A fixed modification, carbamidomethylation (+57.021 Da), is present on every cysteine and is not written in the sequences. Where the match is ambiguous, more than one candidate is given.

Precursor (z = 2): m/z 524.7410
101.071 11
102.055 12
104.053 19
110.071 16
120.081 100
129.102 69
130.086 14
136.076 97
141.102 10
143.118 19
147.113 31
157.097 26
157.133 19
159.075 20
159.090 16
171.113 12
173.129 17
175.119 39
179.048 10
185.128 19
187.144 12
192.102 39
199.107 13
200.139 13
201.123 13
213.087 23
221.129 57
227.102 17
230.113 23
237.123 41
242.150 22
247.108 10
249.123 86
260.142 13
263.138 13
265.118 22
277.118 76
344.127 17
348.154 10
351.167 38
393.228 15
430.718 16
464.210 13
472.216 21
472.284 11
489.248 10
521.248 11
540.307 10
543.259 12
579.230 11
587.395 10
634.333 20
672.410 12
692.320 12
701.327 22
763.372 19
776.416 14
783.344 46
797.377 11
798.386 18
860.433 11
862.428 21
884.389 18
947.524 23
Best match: FEAPDMKPN
ID confidence: very likely, 95%
PTMs: none
Error: -2.0 ppm
Explained intensity: 30%
Backbone bonds with an ion: 4 of 8
Peptide ends: one end was not made by the enzyme
Residues the ladder does not order: F1-E2, P4-D5, M6-K7, P8-N9
Identified fragments: 102.06 -> E immonium | 104.05 -> M immonium | 120.08 -> F immonium | 213.09 -> y2-NH3 | 230.11 -> y2 | 249.12 -> a2 | 277.12 -> b2 | 344.13 -> int. PDM | 348.15 -> b3 | 351.17 -> y6++ | 472.22 -> y4-NH3 | 489.25 -> y4 | 701.33 -> y6

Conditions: The sample was obtained from Arabidopsis thaliana. Experimental condition: material: anthers; time: flower stage 12-15; genotype: QQS overexpression (35S:QQS-Flag); extract: anti-FLAG immunoprecipitation. For digestion, trypsin was used. Fragmentation: HCD; instrument: LTQ.